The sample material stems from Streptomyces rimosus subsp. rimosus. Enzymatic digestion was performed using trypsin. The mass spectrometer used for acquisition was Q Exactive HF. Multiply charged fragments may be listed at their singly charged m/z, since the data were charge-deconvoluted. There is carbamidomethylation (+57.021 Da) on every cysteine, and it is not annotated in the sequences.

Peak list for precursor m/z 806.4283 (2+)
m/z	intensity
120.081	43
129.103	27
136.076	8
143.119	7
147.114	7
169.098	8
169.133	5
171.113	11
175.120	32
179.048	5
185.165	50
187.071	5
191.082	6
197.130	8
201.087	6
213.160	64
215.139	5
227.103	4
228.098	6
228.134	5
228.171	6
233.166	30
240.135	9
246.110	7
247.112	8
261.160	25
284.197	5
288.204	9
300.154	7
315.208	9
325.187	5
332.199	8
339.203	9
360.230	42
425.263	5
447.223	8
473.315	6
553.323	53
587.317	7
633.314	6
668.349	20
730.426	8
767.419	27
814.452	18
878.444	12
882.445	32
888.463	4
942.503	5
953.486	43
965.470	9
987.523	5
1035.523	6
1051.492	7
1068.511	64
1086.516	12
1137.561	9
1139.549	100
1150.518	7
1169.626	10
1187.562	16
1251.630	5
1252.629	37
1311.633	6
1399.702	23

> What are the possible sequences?
VIFLADADVDGAHIR (confidence 99%)

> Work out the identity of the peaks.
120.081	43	imm(F)
129.103	27	n/a
136.076	8	n/a
143.119	7	n/a
147.114	7	n/a
169.098	8	n/a
169.133	5	n/a
171.113	11	n/a
175.120	32	y1
179.048	5	n/a
185.165	50	a2
187.071	5	AD internal
191.082	6	n/a
197.130	8	n/a
201.087	6	n/a
213.160	64	b2
215.139	5	n/a
227.103	4	n/a
228.098	6	n/a
228.134	5	n/a
228.171	6	n/a
233.166	30	IF-CO internal
240.135	9	n/a
246.110	7	n/a
247.112	8	n/a
261.160	25	IF internal
284.197	5	n/a
288.204	9	y2
300.154	7	n/a
315.208	9	n/a
325.187	5	n/a
332.199	8	FLA internal
339.203	9	n/a
360.230	42	b3
425.263	5	y3
447.223	8	FLAD internal
473.315	6	b4
553.323	53	y5
587.317	7	n/a
633.314	6	n/a
668.349	20	y6
730.426	8	n/a
767.419	27	y7
814.452	18	n/a
878.444	12	n/a
882.445	32	y8
888.463	4	n/a
942.503	5	n/a
953.486	43	y9
965.470	9	n/a
987.523	5	n/a
1035.523	6	n/a
1051.492	7	y10-NH3
1068.511	64	y10
1086.516	12	n/a
1137.561	9	n/a
1139.549	100	y11
1150.518	7	n/a
1169.626	10	n/a
1187.562	16	n/a
1251.630	5	n/a
1252.629	37	y12
1311.633	6	n/a
1399.702	23	y13

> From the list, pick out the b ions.
b2, b3 and b4.

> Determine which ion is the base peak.
The peak at m/z 1139.549 comes from y11, that is, the last 11 residues (ADADVDGAHIR), charge 1+.